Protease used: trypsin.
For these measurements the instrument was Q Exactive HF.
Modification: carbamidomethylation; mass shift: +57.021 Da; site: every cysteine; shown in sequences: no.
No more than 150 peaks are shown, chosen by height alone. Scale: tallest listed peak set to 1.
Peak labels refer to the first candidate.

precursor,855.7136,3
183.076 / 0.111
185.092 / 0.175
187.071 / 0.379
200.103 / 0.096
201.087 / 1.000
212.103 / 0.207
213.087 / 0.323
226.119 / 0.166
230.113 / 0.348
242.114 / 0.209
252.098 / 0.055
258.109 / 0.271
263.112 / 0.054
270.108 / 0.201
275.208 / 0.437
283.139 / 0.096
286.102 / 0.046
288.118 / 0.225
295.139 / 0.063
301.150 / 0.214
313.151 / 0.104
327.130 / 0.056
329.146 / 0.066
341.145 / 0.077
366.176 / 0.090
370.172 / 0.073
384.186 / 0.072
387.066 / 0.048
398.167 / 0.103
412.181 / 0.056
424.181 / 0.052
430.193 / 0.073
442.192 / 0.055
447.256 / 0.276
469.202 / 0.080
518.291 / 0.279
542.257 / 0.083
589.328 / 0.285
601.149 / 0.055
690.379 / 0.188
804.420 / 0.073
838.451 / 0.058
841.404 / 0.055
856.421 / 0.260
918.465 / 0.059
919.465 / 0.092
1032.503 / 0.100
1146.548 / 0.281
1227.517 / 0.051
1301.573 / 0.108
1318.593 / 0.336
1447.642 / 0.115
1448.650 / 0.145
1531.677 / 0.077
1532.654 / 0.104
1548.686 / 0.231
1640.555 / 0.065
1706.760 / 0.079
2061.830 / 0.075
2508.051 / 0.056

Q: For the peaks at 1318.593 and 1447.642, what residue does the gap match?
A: The separation is 129.049, consistent with glutamate (E) at residue mass 129.043.

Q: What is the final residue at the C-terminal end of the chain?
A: It is lysine (K).

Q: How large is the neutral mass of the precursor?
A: The calculation (m/z − 1.00728) × 3 returns 2564.119 Da.

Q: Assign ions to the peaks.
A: 183.08 (b2-H2O), 187.07 (internal-GE), 200.10 (internal-GAA), 201.09 (b2), 212.10 (internal-TGA-H2O), 230.11 (internal-TGA), 258.11 (internal-EAG), 270.11 (internal-GET-H2O), 275.21 (y2), 288.12 (internal-GET), 301.15 (a4), 329.15 (b4), 447.26 (y4), 518.29 (y5), 589.33 (y6), 690.38 (y7), 804.42 (y8), 918.47 (y9), 1032.50 (y10), 1146.55 (y11), 1301.57 (y13-NH3), 1318.59 (y13), 1447.64 (y14), 1448.65 (y14 13C), 1531.68 (y15-NH3), 1548.69 (y15), 1706.76 (y17)

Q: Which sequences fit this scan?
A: AEAGETGAATSATEGDNNNNTAAGDKK
Estimated probability: 98%
Alternatives: n/a

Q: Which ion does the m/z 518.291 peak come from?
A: You are looking at y5 at m/z 518.291, which corresponds to the last 5 residues (AGDKK), charge 1+.